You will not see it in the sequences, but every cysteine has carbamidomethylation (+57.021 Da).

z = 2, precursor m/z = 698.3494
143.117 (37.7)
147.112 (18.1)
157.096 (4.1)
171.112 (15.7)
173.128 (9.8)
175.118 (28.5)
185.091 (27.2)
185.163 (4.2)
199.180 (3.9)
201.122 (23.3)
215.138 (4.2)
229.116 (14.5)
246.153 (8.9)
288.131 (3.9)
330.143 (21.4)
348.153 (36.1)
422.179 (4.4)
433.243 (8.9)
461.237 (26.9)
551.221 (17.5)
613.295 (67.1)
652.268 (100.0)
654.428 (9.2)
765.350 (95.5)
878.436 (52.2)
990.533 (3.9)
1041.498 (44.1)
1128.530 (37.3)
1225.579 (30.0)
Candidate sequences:
#1 GIPSYILTESCR - about even, 50%
#2 GIPSYLLTESCR - about even, 50%
The sequence fits with Ile and with Leu.
Measured neutral mass: 1394.684 Da
Interpreted peaks under the best match: 143.117 -> a2 | 157.096 -> int PS-CO | 171.112 -> b2 | 175.118 -> y1 | 185.091 -> int PS | 215.138 -> int LT | 330.143 -> int PSY-H2O | 348.153 -> int PSY | 422.179 -> y3 | 461.237 -> int IPSY | 551.221 -> y4 | 613.295 -> y10 2+ | 652.268 -> y5 | 765.350 -> y6 | 878.436 -> y7 | 1041.498 -> y8 | 1128.530 -> y9 | 1225.579 -> y10

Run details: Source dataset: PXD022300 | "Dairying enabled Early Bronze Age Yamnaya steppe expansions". Recorded for this sample: organism: Homo sapiens; material: dental calculus (ancient). Protein digestion was performed with trypsin. Note that the instrument was Q Exactive HF.